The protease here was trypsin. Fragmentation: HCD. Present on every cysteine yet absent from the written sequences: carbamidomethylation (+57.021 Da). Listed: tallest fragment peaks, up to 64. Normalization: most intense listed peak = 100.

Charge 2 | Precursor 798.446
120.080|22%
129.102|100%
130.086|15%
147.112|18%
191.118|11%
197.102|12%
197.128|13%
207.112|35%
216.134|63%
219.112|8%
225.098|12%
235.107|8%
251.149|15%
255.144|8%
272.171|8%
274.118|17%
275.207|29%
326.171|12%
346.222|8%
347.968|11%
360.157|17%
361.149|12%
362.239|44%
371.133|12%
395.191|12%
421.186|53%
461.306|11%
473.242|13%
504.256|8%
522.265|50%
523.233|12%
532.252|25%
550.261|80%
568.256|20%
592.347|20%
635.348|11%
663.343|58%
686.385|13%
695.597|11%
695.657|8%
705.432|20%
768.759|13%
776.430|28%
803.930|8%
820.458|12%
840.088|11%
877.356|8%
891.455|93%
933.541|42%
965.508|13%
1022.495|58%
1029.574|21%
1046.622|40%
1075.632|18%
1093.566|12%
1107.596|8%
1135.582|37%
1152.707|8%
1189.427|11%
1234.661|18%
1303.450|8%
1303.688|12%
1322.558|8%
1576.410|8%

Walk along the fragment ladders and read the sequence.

For the precursor at m/z 798.446 in charge state 2+, the neutral mass is 1594.877 Da.

Series: y; read from: C-terminus; start: water plus a proton (19.018):
y1 147.112: +128.094 = K
y2 275.207: +128.095 = K
y3 362.239: +87.032 = S
y4 461.306: +99.067 = V
y6 705.432: +244.126 = a gap that fits F + P, or L/I + M (order open)
y7 820.458: +115.026 = D
y8 933.541: +113.083 = L/I
y9 1046.622: +113.081 = L/I
Subtract the last y ion from the whole peptide (MH+): 549.26 = residues not identified by this step

We read the b series from the N-terminus, starting from a proton (1.007):
b? 326.171: +325.164 = residues not identified by this step
b? 550.261: +224.090 = a gap that fits H + S (order open)
b? 663.343: +113.082 = L/I
b? 776.430: +113.087 = L/I
b? 891.455: +115.025 = D
b? 1022.495: +131.040 = M
b? 1135.582: +113.087 = L/I

Sequence with mass gaps: (325.164 Da)(224.090 Da)LLDMLVSKK. L = Leu or Ile.

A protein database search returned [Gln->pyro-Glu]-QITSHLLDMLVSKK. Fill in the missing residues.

325.164 Da is [Gln->pyro-Glu]-QIT, whose residues add up to 325.164.
224.090 Da is SH, whose residues add up to 224.091.
Its calculated mass is 1594.875 Da, and the precursor gives 1594.877.

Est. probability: 99%
Fragment annotation: 129.102 [y1-H2O]; 130.086 [y1-NH3]; 147.112 [y1]; 197.102 [internal-SH-CO]; 197.128 [a2]; 207.112 [b2-H2O]; 216.134 [internal-SK]; 225.098 [internal-SH]; 251.149 [internal-HL]; 275.207 [y2]; 326.171 [b3]; 360.157 [internal-LDM]; 362.239 [y3]; 395.191 [b4-H2O]; 461.306 [y4]; 473.242 [internal-LLDM]; 522.265 [a5]; 532.252 [b5-H2O]; 550.261 [b5]; 592.347 [y10²⁺]; 635.348 [a6]; 663.343 [b6]; 686.385 [y12²⁺]; 705.432 [y6]; 776.430 [b7]; 820.458 [y7]; 891.455 [b8]; 933.541 [y8]; 1022.495 [b9]; 1046.622 [y9]; 1135.582 [b10]